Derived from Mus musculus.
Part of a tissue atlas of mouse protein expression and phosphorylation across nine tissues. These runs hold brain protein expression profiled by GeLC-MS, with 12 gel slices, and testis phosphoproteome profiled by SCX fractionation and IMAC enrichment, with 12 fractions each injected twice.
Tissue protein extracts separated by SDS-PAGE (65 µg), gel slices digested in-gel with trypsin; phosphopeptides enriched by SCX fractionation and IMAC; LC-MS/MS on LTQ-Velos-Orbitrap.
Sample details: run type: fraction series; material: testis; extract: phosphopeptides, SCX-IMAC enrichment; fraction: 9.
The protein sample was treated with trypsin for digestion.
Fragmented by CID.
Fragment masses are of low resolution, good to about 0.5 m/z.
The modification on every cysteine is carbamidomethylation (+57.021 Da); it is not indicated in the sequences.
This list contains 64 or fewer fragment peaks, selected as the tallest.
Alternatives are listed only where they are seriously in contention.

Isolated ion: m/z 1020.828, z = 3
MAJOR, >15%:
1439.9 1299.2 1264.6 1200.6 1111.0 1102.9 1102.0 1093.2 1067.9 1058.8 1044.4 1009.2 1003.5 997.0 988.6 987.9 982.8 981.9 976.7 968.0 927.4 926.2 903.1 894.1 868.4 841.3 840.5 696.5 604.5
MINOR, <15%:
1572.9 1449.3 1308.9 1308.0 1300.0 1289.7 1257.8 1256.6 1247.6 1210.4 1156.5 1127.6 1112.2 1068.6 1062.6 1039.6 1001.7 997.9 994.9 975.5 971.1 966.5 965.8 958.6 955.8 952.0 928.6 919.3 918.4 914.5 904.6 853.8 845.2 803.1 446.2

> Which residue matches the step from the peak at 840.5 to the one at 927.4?
Between the peaks lies a gap of 86.9, matching serine (S), for which the residue mass is 87.0.

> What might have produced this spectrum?
HQVRT(+79.97)PS(+79.97)PLALEDTVELSSPPLSPTTK
Certainty: very likely, 95%

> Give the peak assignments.
y4 (446.2), b5-H3PO4 (604.5), b12-H3PO4²⁺ (696.5), b13²⁺ (803.1), y8 (840.5), y8 iso1 (841.3), b15-H3PO4²⁺ or b14²⁺ (853.8), b7-H3PO4 (868.4), b15²⁺ (903.1), b16-H3PO4²⁺ (918.4), y9 (927.4), b16-H2O²⁺ (958.6), b7 (966.5), y26³⁺ or b17-H3PO4²⁺ (975.5), p-H3PO4³⁺ (988.6), b18-H2O²⁺ (1058.8), b18²⁺ (1067.9), b19-H2O²⁺ (1102.0), b19²⁺ (1111.0), y11 (1127.6), b10 (1247.6), y12 (1256.6), y12 iso1 (1257.8), b22²⁺ (1264.6), b23-H2O²⁺ (1299.2), b23²⁺ or b24-H3PO4²⁺ (1308.0)

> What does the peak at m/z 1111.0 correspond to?
Identity of m/z 1111.0: b19²⁺ - the first 19 residues (HQVRTPSPLALEDTVELSS), charge 2+.

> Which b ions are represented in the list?
b7, b10, b13, b15, b18, b19 and b22.

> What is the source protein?
Lymphocyte-specific protein 1 (Lsp1, P19973), residues 162 to 188.

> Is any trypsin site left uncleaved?
Number missed: 1, directly after R4.